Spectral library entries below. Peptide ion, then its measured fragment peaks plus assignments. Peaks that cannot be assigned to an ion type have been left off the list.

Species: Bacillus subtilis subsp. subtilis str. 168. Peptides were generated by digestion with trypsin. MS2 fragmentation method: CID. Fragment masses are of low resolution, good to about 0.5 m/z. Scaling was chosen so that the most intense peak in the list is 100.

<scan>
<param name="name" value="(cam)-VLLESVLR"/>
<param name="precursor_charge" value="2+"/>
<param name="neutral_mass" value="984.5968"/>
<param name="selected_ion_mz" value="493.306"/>
<peaks>
  <p peak_mz="716.48" intensity="100" ann="y6"/>
  <p peak_mz="242.13" intensity="31" ann="a2"/>
  <p peak_mz="603.38" intensity="21" ann="y5"/>
  <p peak_mz="270.12" intensity="20" ann="b2"/>
  <p peak_mz="474.36" intensity="10" ann="y4"/>
  <p peak_mz="383.25" intensity="9" ann="b3"/>
  <p peak_mz="829.52" intensity="5" ann="y7"/>
  <p peak_mz="512.37" intensity="4" ann="b4"/>
  <p peak_mz="475.25" intensity="3" ann="y4 isotope"/>
  <p peak_mz="288.24" intensity="2" ann="y2"/>
  <p peak_mz="384.44" intensity="2" ann="b3 isotope"/>
</peaks>
</scan>
Match confidence: high

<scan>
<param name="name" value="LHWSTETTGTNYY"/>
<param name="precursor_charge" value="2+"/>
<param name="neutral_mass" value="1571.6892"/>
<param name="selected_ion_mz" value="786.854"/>
<peaks>
  <p peak_mz="777.71" intensity="100" ann="precursor-H2O++"/>
  <p peak_mz="696.42" intensity="95" ann="b12++"/>
  <p peak_mz="1228.56" intensity="40" ann="b11"/>
  <p peak_mz="600.33" intensity="35" ann="y5-NH3"/>
  <p peak_mz="441.22" intensity="34" ann="y3-H2O"/>
  <p peak_mz="1114.55" intensity="33" ann="b10"/>
  <p peak_mz="956.49" intensity="28" ann="b8"/>
  <p peak_mz="718.31" intensity="28" ann="y6"/>
  <p peak_mz="855.33" intensity="25" ann="b7"/>
  <p peak_mz="754.39" intensity="23" ann="b6"/>
  <p peak_mz="819.37" intensity="21" ann="y7"/>
</peaks>
</scan>
Match confidence: very high

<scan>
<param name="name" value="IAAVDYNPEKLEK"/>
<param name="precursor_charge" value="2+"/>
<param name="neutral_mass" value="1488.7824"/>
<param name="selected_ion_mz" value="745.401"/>
<peaks>
  <p peak_mz="653.57" intensity="100" ann="y11++"/>
  <p peak_mz="1135.72" intensity="82" ann="y9"/>
  <p peak_mz="1020.64" intensity="66" ann="y8"/>
  <p peak_mz="689.05" intensity="54" ann="y12++"/>
  <p peak_mz="736.31" intensity="47" ann="precursor-H2O++"/>
  <p peak_mz="857.56" intensity="44" ann="y7"/>
  <p peak_mz="1343.78" intensity="34" ann="b12"/>
  <p peak_mz="618.03" intensity="31" ann="y10++"/>
  <p peak_mz="1136.69" intensity="26" ann="y9 isotope"/>
  <p peak_mz="517.43" intensity="25" ann="y4"/>
  <p peak_mz="1214.81" intensity="21" ann="b11"/>
  <p peak_mz="1021.66" intensity="20" ann="y8 isotope"/>
  <p peak_mz="1234.73" intensity="19" ann="y10"/>
  <p peak_mz="858.62" intensity="16" ann="y7 isotope"/>
  <p peak_mz="510.96" intensity="14" ann="y8++"/>
  <p peak_mz="470.31" intensity="13" ann="b5"/>
  <p peak_mz="389.35" intensity="13" ann="y3"/>
  <p peak_mz="256.13" intensity="13" ann="b3"/>
  <p peak_mz="1344.79" intensity="12" ann="b12 isotope"/>
  <p peak_mz="1101.68" intensity="11" ann="b10"/>
  <p peak_mz="725.44" intensity="11" ann="y6-H2O"/>
</peaks>
</scan>
Match confidence: very high